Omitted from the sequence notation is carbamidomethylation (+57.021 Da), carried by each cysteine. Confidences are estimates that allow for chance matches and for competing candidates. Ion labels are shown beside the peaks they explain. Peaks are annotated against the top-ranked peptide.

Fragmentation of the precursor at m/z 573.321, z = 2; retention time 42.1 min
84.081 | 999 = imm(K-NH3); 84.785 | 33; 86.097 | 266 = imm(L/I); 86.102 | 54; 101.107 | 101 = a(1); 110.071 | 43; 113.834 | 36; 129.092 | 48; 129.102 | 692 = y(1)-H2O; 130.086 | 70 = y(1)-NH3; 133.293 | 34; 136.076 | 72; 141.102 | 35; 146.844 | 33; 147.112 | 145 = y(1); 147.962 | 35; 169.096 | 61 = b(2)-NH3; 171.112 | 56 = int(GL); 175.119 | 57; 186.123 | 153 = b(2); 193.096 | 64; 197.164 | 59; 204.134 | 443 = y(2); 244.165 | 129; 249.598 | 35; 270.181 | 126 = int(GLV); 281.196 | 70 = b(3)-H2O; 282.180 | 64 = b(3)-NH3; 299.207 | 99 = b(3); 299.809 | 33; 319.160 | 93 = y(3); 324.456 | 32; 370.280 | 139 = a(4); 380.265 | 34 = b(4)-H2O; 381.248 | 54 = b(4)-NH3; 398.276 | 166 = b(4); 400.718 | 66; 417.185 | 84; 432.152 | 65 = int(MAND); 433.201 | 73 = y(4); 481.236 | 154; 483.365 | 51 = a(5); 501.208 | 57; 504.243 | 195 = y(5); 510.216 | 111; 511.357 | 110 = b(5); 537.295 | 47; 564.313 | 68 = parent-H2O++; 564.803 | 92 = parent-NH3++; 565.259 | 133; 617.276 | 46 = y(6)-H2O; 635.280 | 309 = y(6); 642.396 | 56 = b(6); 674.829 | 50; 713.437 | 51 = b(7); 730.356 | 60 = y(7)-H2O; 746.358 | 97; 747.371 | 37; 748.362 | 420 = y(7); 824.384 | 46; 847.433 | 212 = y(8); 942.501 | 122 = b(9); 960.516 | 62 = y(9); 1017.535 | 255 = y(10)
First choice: KGLVIMANDGK (confidence 99%)
Formula: C49H88N14O15S
Calculated mass: 1144.6274 Da
Matched intensity: 78%
Bond coverage: 10 of 10
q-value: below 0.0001
Protein match: Iron-siderophore ABC transporter (Binding lipoprotein) (BATR1942_20615, A0ABM5M4E2)
Protein's organism: Bacillus atrophaeus

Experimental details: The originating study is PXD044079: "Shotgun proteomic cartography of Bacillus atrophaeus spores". The sample was taken from Bacillus atrophaeus ATCC 9372. Recorded for this sample: strain: ATCC 9372; material: spores; extract: SDS-PAGE single band, trypsin digest. The proteins underwent trypsin digestion. Spectrometer: Q Exactive HF.